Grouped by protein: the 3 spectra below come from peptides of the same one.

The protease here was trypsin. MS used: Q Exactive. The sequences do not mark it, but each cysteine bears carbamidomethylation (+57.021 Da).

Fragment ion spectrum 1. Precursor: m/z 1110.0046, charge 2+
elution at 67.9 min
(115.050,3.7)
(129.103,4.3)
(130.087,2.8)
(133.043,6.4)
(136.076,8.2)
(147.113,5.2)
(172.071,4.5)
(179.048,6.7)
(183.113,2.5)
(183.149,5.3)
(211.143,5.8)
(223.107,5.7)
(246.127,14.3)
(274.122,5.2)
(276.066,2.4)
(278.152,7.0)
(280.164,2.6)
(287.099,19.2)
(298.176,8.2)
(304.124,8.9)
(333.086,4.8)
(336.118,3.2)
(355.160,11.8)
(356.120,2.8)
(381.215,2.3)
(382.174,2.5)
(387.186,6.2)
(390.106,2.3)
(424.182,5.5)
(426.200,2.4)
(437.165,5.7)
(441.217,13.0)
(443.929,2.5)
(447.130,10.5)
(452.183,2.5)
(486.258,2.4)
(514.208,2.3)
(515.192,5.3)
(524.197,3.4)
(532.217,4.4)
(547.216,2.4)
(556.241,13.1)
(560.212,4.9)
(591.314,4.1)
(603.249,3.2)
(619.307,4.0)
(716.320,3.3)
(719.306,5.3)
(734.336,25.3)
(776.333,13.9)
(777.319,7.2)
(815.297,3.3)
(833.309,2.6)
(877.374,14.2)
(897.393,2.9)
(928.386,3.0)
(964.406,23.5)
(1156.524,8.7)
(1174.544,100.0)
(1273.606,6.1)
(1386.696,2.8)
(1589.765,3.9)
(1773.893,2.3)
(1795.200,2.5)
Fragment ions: b2 (115.05), y1-H2O (129.10), y1-NH3 (130.09), imm(C(cam)) (133.04), imm(Y) (136.08), y1 (147.11), b3 (172.07), int(PL-CO) (183.15), int(PL) (211.14), int(CI-CO) (246.13), int(CI) (274.12), int(DC) (276.07), y2 (278.15), int(PLS-H2O) (280.16), b4 (287.10), int(PLS) (298.18), int(GDC) (333.09), int(GYD) (336.12), int(IASD) (387.19), int(GGDC) (390.11), int(TGYD) (437.17), y3 (441.22), b5 (447.13), a6 (532.22), y4 (556.24), b6 (560.21), int(PLSTGY) (619.31), y5 (719.31), y6 (776.33), b9-H2O (815.30), b9 (833.31), y7 (877.37), b10-H2O (928.39), y8 (964.41), y10-H2O (1156.52), y10 (1174.54), y11 (1273.61), y12 (1386.70)
Call: GGGDCIASDLVPLSTGYDYMK
Posterior probability: 0.99

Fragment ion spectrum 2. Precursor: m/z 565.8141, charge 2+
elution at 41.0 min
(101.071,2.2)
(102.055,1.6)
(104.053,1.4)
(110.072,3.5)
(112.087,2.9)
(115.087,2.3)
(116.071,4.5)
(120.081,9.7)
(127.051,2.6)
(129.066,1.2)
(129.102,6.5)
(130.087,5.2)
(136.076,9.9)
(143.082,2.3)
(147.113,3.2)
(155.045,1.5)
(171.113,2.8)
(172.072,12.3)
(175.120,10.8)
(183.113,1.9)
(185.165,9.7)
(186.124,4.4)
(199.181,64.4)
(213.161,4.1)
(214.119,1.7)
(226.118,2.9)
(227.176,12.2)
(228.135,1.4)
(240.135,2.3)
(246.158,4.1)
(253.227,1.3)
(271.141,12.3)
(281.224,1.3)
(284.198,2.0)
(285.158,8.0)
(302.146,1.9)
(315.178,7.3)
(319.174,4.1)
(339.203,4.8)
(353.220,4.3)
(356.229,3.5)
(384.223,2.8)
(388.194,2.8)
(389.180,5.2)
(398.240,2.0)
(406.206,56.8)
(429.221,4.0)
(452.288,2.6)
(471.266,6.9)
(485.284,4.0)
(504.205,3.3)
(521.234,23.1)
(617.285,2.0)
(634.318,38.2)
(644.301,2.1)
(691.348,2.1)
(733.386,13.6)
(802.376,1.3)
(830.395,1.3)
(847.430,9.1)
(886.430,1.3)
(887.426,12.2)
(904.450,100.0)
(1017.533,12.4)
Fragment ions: imm(R-NH3) (112.09), int(IG) (171.11), int(GN) (172.07), y1 (175.12), int(VL-CO) (185.17), int(NV-CO) (186.12), a2 (199.18), int(VL) (213.16), int(NV) (214.12), b2 (227.18), int(GNV) (271.14), b3 (284.20), int(IGN) (285.16), y3-NH3 (302.15), y3 (319.17), int(IGNV) (384.22), y4-H2O (388.19), y4-NH3 (389.18), b4 (398.24), y4 (406.21), y5-NH3 (504.21), y5 (521.23), y6-NH3 (617.29), y6 (634.32), y7 (733.39), y8-NH3 (830.40), y8 (847.43), y9-NH3 (887.43), y9 (904.45), y10 (1017.53)
Call: IIGNVLDSSGR
Posterior probability: 0.99

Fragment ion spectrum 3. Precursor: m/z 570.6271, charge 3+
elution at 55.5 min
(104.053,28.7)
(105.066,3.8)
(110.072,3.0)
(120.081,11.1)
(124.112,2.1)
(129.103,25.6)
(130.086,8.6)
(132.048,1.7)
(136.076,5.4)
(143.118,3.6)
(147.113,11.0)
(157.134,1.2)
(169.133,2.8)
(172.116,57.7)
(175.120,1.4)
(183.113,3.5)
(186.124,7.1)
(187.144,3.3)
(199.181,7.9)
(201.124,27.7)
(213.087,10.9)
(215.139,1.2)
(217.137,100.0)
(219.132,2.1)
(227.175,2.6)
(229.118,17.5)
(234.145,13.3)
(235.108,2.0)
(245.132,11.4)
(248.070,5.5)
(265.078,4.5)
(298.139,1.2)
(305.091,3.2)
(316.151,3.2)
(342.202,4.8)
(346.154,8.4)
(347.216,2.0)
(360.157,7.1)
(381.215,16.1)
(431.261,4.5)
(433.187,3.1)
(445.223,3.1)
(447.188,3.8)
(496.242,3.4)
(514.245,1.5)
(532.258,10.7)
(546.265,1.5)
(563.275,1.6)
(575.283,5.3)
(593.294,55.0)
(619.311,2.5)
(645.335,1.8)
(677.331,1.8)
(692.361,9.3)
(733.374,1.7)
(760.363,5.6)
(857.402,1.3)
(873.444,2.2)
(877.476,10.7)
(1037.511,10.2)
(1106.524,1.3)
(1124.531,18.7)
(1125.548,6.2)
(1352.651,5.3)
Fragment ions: imm(M) (104.05), imm(F) (120.08), y1-H2O (129.10), y1-NH3 (130.09), y1 (147.11), int(IS-H2O) (183.11), int(GK) (186.12), int(II-CO) (199.18), int(IS) (201.12), int(PD) (213.09), a2 (217.14), int(II) (227.18), int(ID) (229.12), y2 (234.15), int(FS) (235.11), b2 (245.13), int(SC) (248.07), int(DIS-H2O) (298.14), int(SCG) (305.09), int(DIS) (316.15), int(IID) (342.20), int(CGK) (346.15), int(PDF) (360.16), y3 (381.22), int(SCGK) (433.19), int(CGKV) (445.22), int(PDFS) (447.19), y4 (496.24), y5-H2O (575.28), y5 (593.29), y11(2+) (619.31), y6 (692.36), y13(2+) (733.37), y8 (877.48), y9 (1037.51), y10-H2O (1106.52), y10 (1124.53), y12 (1352.65)
Call: MIIDISCGKVPDFSK
Posterior probability: 0.99

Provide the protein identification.
ATP-grasp domain-containing protein (TPHV1_10085, A0A0B7GSD6, Treponema phagedenis).

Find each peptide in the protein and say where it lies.
GGGDCIASDLVPLSTGYDYMK (273-293), MIIDISCGKVPDFSK (294-308), IIGNVLDSSGR (348-358).

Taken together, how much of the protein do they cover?
The sequence coverage is 47 of 366 residues, equal to 13%.